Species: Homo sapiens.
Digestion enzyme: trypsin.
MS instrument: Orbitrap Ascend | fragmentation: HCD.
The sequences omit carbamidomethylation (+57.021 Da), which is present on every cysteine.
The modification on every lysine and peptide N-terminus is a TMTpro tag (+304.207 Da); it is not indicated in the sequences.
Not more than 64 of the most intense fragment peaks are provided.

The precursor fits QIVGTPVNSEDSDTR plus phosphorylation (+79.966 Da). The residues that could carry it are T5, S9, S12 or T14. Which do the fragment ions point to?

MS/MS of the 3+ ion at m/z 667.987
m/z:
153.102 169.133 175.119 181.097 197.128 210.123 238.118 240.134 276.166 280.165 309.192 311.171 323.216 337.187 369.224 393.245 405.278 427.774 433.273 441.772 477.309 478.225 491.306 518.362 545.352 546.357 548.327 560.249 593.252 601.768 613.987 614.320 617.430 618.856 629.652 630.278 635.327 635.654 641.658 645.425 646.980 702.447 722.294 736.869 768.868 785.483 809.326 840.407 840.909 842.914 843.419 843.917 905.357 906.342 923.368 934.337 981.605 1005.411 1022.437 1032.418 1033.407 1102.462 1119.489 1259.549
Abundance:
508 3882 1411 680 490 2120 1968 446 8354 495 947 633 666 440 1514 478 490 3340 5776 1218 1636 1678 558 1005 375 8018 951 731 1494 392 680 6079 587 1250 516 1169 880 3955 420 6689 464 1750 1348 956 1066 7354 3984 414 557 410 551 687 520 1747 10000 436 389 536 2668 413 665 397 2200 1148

The peptide is QIVGT(ph)PVNSEDSDTR, with the modification on T5. y7 at 809.326, y8 at 923.368 and y9 at 1022.437 can be explained by T5 but not by S9. The evidence from y7 at 809.326, y8 at 923.368 and y9 at 1022.437 fits T5 and not S12. The modification must be on T5, not on T14, to fit y2 at 276.166, y7 at 809.326 and y8 at 923.368.

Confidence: 99%
Peak annotations:
internal-PV-CO: 169.133
y1: 175.119
internal-PV: 197.128
y2: 276.166
internal-PVN: 311.171
a1: 405.278
b1: 433.273
y4: 478.225
a2: 518.362
b2: 546.357
y10^2: 560.249
y5: 593.252
y11-H3PO4^2: 601.768
a3: 617.430
y12-H3PO4^2: 630.278
precursor-H3PO4^3: 635.327
b3: 645.425
b4: 702.447
y6: 722.294
b5-H3PO4: 785.483
y7: 809.326
y8-H2O: 905.357
y8-NH3: 906.342
y8: 923.368
b7-H3PO4: 981.605
y9-NH3: 1005.411
y9: 1022.437
y10-NH3: 1102.462
y10: 1119.489
y12-H3PO4: 1259.549